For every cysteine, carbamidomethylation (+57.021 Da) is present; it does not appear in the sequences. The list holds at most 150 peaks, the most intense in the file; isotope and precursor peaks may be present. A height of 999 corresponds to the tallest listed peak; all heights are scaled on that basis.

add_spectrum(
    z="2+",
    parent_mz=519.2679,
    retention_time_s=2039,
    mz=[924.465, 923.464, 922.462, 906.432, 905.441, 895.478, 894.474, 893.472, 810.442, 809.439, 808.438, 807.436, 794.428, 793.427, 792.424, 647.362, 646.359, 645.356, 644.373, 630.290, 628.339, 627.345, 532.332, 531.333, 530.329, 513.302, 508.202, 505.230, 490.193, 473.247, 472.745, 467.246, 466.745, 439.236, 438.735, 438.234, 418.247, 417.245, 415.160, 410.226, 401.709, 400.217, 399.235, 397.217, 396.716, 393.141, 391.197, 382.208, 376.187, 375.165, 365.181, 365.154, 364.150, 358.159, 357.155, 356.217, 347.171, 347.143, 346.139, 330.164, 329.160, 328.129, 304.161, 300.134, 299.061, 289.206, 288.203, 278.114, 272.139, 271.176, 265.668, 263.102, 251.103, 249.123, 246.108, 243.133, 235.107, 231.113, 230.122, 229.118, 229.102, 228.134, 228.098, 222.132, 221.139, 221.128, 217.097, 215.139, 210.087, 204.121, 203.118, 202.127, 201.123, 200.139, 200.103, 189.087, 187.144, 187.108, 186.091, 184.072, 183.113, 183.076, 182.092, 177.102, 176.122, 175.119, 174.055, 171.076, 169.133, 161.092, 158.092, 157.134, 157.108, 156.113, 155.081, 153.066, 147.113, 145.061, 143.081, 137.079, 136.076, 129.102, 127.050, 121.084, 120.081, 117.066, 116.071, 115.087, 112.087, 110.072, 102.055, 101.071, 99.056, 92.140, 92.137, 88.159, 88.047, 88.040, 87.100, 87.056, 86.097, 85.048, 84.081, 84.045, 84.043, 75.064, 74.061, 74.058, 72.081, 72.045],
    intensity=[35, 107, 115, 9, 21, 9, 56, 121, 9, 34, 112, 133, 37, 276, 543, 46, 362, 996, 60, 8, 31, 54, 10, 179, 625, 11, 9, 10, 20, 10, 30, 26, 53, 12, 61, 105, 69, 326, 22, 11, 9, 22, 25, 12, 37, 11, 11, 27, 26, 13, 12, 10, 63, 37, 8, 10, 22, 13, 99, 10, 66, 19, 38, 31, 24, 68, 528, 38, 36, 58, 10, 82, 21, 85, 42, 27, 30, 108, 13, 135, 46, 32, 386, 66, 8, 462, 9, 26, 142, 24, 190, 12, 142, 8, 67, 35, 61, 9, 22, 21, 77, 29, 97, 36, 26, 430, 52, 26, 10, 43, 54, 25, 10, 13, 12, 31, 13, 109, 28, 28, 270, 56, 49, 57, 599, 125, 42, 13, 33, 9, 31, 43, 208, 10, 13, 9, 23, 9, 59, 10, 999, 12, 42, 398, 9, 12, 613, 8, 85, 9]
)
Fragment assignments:
m/z 175.12: y1 +R
m/z 288.20: y2 +I
m/z 417.25: y3 +E
m/z 530.33: y4 +I
m/z 265.67: y4²⁺
m/z 645.36: y5 +D
m/z 792.42: y6 +F
m/z 396.72: y6²⁺
m/z 893.47: y7 +T
m/z 145.06: b2 +GS
m/z 246.11: b3 +T
m/z 508.20: b5 +FD
m/z 157.11: y1-H2O
m/z 158.09: y1-NH3
m/z 271.18: y2-NH3
m/z 399.24: y3-H2O
m/z 400.22: y3-NH3
m/z 513.30: y4-NH3
m/z 627.35: y5-H2O
m/z 438.23: y7-H2O²⁺
m/z 127.05: b2-H2O
m/z 228.10: b3-H2O
m/z 375.17: b4-H2O
m/z 490.19: b5-H2O
m/z 117.07: a2
m/z 161.09: ST-CO internal
m/z 171.08: ST-H2O internal
m/z 189.09: ST internal
m/z 201.12: DI-CO internal
m/z 215.14: IE-CO internal
m/z 221.13: TF-CO internal
m/z 229.12: DI internal
m/z 231.11: TF-H2O internal
m/z 235.11: FD-CO internal
m/z 243.13: IE internal
m/z 249.12: TF internal
m/z 263.10: FD internal
m/z 346.14: TFD-H2O internal
m/z 356.22: IEI internal
m/z 358.16: DIE internal
m/z 364.15: TFD internal
m/z 376.19: FDI internal
m/z 505.23: FDIE internal
m/z 74.06: Imm-T
m/z 84.05: Imm-E-H2O
m/z 86.10: Imm-L/I
m/z 88.04: Imm-D
m/z 102.06: Imm-E
m/z 112.09: Imm-R-NH3
m/z 120.08: Imm-F
m/z 75.06: Imm-T 13C
m/z 85.05: Imm-E-H2O 13C
m/z 87.10: Imm-L/I 13C
m/z 121.08: Imm-F 13C
m/z 176.12: y1 13C
m/z 202.13: DI-CO internal 13C
m/z 222.13: TF-CO internal 13C
m/z 229.10: b3-H2O 13C
m/z 230.12: DI internal 13C
m/z 289.21: y2 13C
m/z 347.14: TFD-H2O internal 13C
m/z 365.15: TFD internal 13C
m/z 397.22: y6²⁺ 13C
m/z 418.25: y3 13C
m/z 438.74: y7-H2O²⁺ 13C
m/z 439.24: y7-H2O²⁺ 13C2
m/z 531.33: y4 13C
m/z 532.33: y4 13C2
m/z 646.36: y5 13C
m/z 647.36: y5 13C2
m/z 793.43: y6 13C
m/z 794.43: y6 13C2
m/z 894.47: y7 13C
m/z 895.48: y7 13C2
Top hit: GSTFDIEIR
Certainty: 0.99
Alternatives: none
Modifications: none
Chemical formula: C45H72N12O16
Mass error: +2.2 ppm
Matched intensity: 77%
Bonds covered: 7 of 8
From protein: UDP-N-acetylmuramoyl-tripeptide--D-alanyl-D-alanine ligase (murF, A3DE30)
Location: 262-270
Taxon: Acetivibrio thermocellus
Observed mass: 1036.521 Da

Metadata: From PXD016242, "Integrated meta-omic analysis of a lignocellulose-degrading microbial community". Recorded for this sample: organism: SEM1b microbial consortium (Ruminiclostridium thermocellum, Coprothermobacter proteolyticus, Methanothermobacter thermautotrophicus and others); material: cells from culture; medium: spruce cellulose medium; time: 23 h. Enzyme: trypsin. Note that the data were acquired on Q Exactive with HCD fragmentation.